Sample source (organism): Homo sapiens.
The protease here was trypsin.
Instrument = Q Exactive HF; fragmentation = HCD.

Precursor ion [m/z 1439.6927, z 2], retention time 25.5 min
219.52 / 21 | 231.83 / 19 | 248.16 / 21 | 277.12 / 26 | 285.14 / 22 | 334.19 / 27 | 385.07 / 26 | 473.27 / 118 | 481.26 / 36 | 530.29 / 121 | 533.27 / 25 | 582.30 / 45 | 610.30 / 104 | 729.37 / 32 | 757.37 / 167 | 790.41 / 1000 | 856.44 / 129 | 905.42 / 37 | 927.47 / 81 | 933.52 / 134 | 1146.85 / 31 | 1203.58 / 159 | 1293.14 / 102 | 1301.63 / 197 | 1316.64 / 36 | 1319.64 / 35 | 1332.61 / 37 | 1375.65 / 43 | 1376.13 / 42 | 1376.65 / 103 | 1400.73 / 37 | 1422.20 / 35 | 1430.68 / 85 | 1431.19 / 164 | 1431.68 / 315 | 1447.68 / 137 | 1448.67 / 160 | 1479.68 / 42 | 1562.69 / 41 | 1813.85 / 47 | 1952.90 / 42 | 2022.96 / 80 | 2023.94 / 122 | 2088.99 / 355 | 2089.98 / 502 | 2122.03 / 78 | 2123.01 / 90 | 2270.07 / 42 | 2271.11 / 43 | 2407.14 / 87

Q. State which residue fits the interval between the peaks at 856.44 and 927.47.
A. A gap of 71.03 fits alanine (A), residue mass 71.04.

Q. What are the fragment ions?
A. y2 = 248.16, b2 = 277.12, internal HF = 285.14, internal PVH = 334.19, y4 = 473.27, internal PVHF = 481.26, y5 = 530.29, a5 = 582.30, b5 = 610.30, a6 = 729.37, b6 = 757.37, y7 = 790.41, b7 = 856.44, y8 = 905.42, b8 = 927.47, y21++ = 1203.58, y23-NH3++ = 1293.14, y23++ = 1301.63, b12 = 1316.64, precursor-H2O++ = 1430.68, precursor-NH3++ = 1431.19, b13 = 1431.68, y12 = 1447.68, y12 13C = 1448.67, y13 = 1562.69, y18 = 2022.96, b18 = 2088.99, b18 13C = 2089.98, y19 = 2122.03

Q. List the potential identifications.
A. FEPVHFVASSSKDERQEDPYGPQTK
Reliability: confident, 99%

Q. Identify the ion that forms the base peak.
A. You are looking at y7 at m/z 790.41, which corresponds to the last 7 residues (PYGPQTK), charge 1+.

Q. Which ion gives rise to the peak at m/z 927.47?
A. m/z 927.47 is assigned as b8, that is, the first 8 residues (FEPVHFVA), charge 1+.